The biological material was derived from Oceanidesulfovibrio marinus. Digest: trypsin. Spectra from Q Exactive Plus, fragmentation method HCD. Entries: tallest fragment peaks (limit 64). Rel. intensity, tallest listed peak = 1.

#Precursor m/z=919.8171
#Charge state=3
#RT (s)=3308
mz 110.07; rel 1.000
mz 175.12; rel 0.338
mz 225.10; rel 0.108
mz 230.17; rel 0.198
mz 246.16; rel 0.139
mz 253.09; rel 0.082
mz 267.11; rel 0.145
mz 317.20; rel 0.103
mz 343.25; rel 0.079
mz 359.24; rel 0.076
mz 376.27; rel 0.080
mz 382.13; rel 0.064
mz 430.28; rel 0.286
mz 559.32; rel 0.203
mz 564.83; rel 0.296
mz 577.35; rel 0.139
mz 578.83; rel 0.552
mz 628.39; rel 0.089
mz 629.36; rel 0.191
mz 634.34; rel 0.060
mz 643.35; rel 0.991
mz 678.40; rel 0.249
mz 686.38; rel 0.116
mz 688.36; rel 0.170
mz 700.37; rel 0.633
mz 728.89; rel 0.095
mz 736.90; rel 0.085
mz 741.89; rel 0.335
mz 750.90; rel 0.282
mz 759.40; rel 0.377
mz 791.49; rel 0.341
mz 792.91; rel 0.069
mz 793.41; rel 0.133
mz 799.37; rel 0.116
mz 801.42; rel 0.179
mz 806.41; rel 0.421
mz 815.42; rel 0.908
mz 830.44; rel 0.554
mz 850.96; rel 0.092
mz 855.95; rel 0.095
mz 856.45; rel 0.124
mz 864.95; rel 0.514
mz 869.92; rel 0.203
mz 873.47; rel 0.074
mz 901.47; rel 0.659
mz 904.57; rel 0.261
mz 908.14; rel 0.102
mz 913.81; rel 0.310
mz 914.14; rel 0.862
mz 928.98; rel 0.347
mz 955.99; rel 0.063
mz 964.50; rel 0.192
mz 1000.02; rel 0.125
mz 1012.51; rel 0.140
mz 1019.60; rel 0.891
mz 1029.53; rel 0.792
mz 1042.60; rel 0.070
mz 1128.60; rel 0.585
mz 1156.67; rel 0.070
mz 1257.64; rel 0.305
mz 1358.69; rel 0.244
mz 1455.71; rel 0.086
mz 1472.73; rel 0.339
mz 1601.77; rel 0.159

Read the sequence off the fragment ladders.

The neutral mass is 2756.429 Da for the 3+ precursor at m/z 919.8171.

y ladder (C-terminus first), start = water + proton (19.018):
y1 175.12: +156.10 = R
y2 246.16: +71.04 = A
y3 359.24: +113.08 = L/I
y5 559.32: +200.08 = perhaps A + E (order unknown)
y6 688.36: +129.04 = E
y7 759.40: +71.04 = A
y8 830.44: +71.04 = A
y9 901.47: +71.03 = A
y10 1029.53: +128.06 = Q
y11 1128.60: +99.07 = V
y12 1257.64: +129.04 = E
y13 1358.69: +101.05 = T
y14 1472.73: +114.04 = N
y15 1601.77: +129.04 = E
Last y -> MH+ (whole peptide): 1155.67 = an unassigned stretch

b series from the N-terminal end, starting value H+ (1.007):
b1 317.20: +316.19 = S with the terminal +229.16
b3 577.35: +260.15 = perhaps F + L/I (order unknown)
b4 678.40: +101.05 = T
b5 791.49: +113.09 = L/I
b6 904.57: +113.08 = L/I
b7 1019.60: +115.03 = D

b 1019.60 plus y 1601.77 differs from the neutral mass plus two protons by 137.07 = H

That gives [+229.1629]-S[260.15]TLLDHENTEVQAAAE[200.08]LAR; these steps do not settle the rest. L = Leu or Ile.

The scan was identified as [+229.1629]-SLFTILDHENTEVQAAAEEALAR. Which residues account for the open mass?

260.15 = LF (calculated 260.152)
200.08 = EA (calculated 200.080)
Peptide mass: 2756.418 Da (calculated).

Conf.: 0.99
Matched peaks:
ion	m/z
imm. H	110.07
b9 2+	643.35
b12 2+	815.42
b7	1019.60
p-NH3 3+	914.14
y10	1029.53
y9	901.47
b10 2+	700.37
y11	1128.60
y8	830.44
b8 2+	578.83
b13 2+	864.95
b12-H2O 2+	806.41
y7	759.40
b14 2+	928.98
b5	791.49
y14	1472.73
y1	175.12
b11-H2O 2+	741.89
p-H2O 3+	913.81
y12	1257.64
b11 2+	750.90
b6	904.57
b4	678.40
y13	1358.69
y16 2+	869.92
y5	559.32
intact tag	230.17
b15 2+	964.50
y6	688.36
y15	1601.77
internal-HE	267.11
y10-NH3	1012.51
y2	246.16
b3	577.35
b16 2+	1000.02
b13-NH3 2+	856.45
internal-DH-CO	225.10
b1	317.20
b13-H2O 2+	855.95
y14-NH3	1455.71
internal-DH	253.09
y3	359.24
internal-DHE	382.13
b15-NH3 2+	955.99
b9-H2O 2+	634.34